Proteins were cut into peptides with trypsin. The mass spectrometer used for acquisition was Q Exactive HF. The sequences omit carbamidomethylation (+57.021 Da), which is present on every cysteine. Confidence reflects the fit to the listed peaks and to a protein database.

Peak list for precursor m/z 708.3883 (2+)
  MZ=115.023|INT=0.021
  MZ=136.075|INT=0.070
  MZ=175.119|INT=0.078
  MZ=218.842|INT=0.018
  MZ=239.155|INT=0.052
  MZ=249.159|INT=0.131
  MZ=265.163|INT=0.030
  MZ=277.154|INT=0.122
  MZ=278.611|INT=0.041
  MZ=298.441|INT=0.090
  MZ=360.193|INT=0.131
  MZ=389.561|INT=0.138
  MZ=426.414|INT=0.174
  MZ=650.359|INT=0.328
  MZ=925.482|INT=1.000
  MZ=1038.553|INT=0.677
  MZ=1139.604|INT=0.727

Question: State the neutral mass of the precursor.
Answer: Computed: 1414.762 Da. Method: (m/z − 1.00728) × 2.

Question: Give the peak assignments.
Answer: y1 +R at 175.119 | y5 at 650.359 | y7 +FQ at 925.482 | y8 +I at 1038.553 | y9 +T at 1139.604 | b2 +LY at 277.154 | b3-H2O at 360.193 | a2 at 249.159 | Y immonium at 136.075

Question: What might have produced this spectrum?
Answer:
1) LYTIFQTIFNR (near certain)